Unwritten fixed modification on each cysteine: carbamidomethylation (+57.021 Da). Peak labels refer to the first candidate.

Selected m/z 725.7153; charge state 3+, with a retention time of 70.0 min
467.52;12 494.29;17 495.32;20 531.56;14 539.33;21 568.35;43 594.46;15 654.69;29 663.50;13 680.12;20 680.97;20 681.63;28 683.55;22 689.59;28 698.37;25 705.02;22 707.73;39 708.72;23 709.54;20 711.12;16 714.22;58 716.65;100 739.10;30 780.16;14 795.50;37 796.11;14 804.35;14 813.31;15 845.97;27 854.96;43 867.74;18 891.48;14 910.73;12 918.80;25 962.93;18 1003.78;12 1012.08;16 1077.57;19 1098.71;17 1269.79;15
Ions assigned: 467.52 is y4; 568.35 is y5 +T; 681.63 is y6 +L; 867.74 is y8 +SV; 1077.57 is y10 +PL; 539.33 is y10(2+); 813.31 is y15(2+); 654.69 is b11(2+); 698.37 is b12(2+) +S; 854.96 is b15(2+) +VLT; 962.93 is b17(2+) +QS; 1012.08 is b18(2+) +V; 663.50 is y6-H2O; 739.10 is b13-H2O(2+); 795.50 is b14-H2O(2+); 845.97 is b15-H2O(2+)
Proposed peptide: R(+6.02)EEEEFNTGPLSVLTQSVK(+6.02) (99%)
Modified residues: a heavy SILAC label on R1 and a heavy SILAC label on K19; Molecular formula: C81[13C]12H151N25O34; Precursor error: -0.8 ppm; Intensity explained: 41%; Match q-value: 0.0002; From protein: Small nuclear ribonucleoprotein Sm D2 (Snrpd2, P62317); Residues: 19-37; Residues the ladder does not order: R1-E4, E5-G9, P10-L11, Q16-S17

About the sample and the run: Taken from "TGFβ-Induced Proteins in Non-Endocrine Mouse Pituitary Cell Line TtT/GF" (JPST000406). Source species: Mus musculus. Conditions of this sample: strain: TtT/GF; material: cultured cells; silac mix: vehicle (light) and SB431542 TGFβ receptor I inhibitor (heavy); fraction: fraction 4. The protease here was trypsin. The instrument was LTQ Orbitrap. Fragment m/z values are accurate only to about 0.5.